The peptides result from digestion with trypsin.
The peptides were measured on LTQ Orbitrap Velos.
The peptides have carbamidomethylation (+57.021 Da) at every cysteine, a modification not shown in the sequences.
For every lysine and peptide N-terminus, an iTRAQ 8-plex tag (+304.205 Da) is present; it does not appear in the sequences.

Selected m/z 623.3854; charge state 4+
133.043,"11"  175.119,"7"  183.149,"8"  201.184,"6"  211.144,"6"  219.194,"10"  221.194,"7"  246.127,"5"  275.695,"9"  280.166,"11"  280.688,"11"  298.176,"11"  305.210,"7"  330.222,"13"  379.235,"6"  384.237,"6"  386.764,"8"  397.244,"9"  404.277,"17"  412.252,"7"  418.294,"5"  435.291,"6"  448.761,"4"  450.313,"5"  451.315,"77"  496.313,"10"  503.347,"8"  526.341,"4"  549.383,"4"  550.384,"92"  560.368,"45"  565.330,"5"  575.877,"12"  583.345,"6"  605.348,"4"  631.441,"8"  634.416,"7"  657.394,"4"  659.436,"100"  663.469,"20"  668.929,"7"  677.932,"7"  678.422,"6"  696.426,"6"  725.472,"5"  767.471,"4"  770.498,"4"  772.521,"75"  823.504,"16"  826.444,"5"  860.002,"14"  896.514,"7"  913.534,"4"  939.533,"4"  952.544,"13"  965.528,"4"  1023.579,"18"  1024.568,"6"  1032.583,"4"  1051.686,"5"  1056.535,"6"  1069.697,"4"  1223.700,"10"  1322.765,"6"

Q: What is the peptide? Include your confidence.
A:
- VVGVIPLSVVSLAECIVK - confident, 99%

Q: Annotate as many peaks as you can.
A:
ion	m/z
b4	659.436
y2	550.384
y1	451.315
b5	772.521
b3	560.368
y3	663.469
y6	1023.579
b1	404.277
y4	823.504
y13++	860.002
y5	952.544
internal PLS-H2O	280.166
Imm-C(cam)	133.043
internal PLS	298.176
y8	1223.700
internal PLSVV	496.313
y2++	275.695
internal PLSV	397.244
b2	503.347
internal IP-CO	183.149
a4	631.441
cleaved tag	305.210
y4++	412.252
internal IP	211.144
y9	1322.765
internal PLSVVS	583.345
b8-H2O	1051.686
b8	1069.697

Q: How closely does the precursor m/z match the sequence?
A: The deviation from the calculated m/z of 623.3852 is +0.3 ppm.

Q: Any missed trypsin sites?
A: None present.

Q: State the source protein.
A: HEAT repeat-containing protein 1 (PTTT1_LOCUS10351, A0A8J9X163), residues 1049 to 1066.

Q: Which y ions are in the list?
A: y1, y2, y3, y4, y5, y6, y8, y9 and y13.